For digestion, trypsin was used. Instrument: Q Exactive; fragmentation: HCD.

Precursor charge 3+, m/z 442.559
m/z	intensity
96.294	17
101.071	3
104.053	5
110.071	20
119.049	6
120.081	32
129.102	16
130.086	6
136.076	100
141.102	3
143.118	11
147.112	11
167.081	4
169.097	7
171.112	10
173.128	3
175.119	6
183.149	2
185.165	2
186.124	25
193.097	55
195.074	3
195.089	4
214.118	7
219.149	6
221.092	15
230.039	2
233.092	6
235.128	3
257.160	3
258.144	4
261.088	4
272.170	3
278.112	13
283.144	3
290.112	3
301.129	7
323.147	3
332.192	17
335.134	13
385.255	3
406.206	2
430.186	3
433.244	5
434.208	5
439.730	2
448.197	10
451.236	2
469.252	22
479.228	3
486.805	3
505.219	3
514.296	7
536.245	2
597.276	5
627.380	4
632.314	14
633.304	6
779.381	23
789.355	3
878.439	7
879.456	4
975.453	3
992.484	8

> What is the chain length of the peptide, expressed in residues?
Peptide length = 11 residues.

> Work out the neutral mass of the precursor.
From (m/z − 1.00728) × 3 we get 1324.655 Da.

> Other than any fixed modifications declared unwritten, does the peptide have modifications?
No modifications to list.

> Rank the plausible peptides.
LGYNVFYHGQK (almost certain, 99%)

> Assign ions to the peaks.
136.076 [Y immonium]; 193.097 [int GY-CO]; 120.081 [F immonium]; 186.124 [int NV-CO]; 779.381 [y6+]; 469.252 [y4+]; 110.071 [H immonium]; 332.192 [y3+]; 129.102 [y1-H2O+]; 221.092 [int GY]; 632.314 [y5+]; 278.112 [int YN]; 335.134 [int GYN]; 143.118 [a2+]; 147.112 [y1+]; 171.112 [b2+]; 448.197 [int FYH]; 992.484 [y8+]; 878.439 [y7+]; 301.129 [int YH]; 214.118 [int NV]; 130.086 [y1-NH3+]; 195.089 [int HG]; 258.144 [y2-NH3+]; 975.453 [y8-NH3+]; 257.160 [y2-H2O+]; 101.071 [Q immonium]; 505.219 [int FYHG]; 323.147 [int HGQ]; 235.128 [y4++]; 439.730 [y7++]